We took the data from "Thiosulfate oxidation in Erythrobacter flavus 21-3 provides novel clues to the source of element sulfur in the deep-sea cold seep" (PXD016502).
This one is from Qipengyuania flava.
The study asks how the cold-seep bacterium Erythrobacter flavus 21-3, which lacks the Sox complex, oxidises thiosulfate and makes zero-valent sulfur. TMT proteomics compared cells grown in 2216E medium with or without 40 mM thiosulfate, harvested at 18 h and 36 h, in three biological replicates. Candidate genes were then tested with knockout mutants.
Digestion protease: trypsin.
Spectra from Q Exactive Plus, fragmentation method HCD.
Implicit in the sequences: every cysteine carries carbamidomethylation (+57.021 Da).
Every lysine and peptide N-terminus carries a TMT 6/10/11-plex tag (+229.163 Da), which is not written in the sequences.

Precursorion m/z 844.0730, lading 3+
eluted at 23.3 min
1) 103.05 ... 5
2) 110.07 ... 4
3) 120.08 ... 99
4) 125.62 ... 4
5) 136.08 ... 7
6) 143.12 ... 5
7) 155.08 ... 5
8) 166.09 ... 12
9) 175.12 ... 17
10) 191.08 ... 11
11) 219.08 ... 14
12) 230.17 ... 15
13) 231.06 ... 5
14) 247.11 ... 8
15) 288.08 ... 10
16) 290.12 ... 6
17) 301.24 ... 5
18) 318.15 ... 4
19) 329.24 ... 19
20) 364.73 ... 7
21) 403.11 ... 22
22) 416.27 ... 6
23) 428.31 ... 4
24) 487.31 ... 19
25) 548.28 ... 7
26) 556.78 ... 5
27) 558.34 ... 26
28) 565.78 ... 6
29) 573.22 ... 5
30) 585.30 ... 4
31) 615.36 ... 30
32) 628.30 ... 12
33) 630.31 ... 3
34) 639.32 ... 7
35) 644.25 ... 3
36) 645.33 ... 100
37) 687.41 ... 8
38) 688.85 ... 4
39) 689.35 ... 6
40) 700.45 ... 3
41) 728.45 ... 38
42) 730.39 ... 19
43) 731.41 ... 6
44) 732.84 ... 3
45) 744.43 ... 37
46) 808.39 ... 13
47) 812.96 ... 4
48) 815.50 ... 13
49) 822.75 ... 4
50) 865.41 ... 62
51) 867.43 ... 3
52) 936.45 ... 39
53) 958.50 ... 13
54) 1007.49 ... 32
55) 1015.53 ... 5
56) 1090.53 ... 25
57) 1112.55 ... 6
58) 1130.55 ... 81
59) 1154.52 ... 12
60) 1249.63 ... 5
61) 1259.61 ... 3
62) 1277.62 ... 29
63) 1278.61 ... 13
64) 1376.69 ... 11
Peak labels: 175.12 is y1, 548.28 is y5, 645.33 is y6, 808.39 is y7, 865.41 is y8, 936.45 is y9, 1007.49 is y10, 1154.52 is y11, 329.24 is b1, 416.27 is b2, 487.31 is b3, 558.34 is b4, 615.36 is b5, 728.45 is b6, 958.50 is b8, 1015.53 is b9, 1130.55 is b10, 1277.62 is b11, 1376.69 is b12, 628.30 is y6-NH3, 1090.53 is y11-CH4SO, 1259.61 is b11-H2O, 301.24 is a1, 700.45 is a6, 1249.63 is a11, 155.08 is int PG, 191.08 is int M[Oxidation]A-CO, 219.08 is int M[Oxidation]A, 231.06 is int DD, 247.11 is int VM[Oxidation], 288.08 is int DDG, 290.12 is int M[Oxidation]AA, 318.15 is int VM[Oxidation]A, 403.11 is int DDGD, 120.08 is imm(F), 136.08 is imm(Y), 230.17 is tag ion
Peptide candidates:
1. VSAAGLDDGDFVM[Oxidation]AAGYPGSTQR - 0.99
PTMs: oxidation on M13; Formula: C105[13C]4H169N28[15N]O38S; Theoretical neutral mass: 2529.2009 Da; Bonds covered: 18 of 22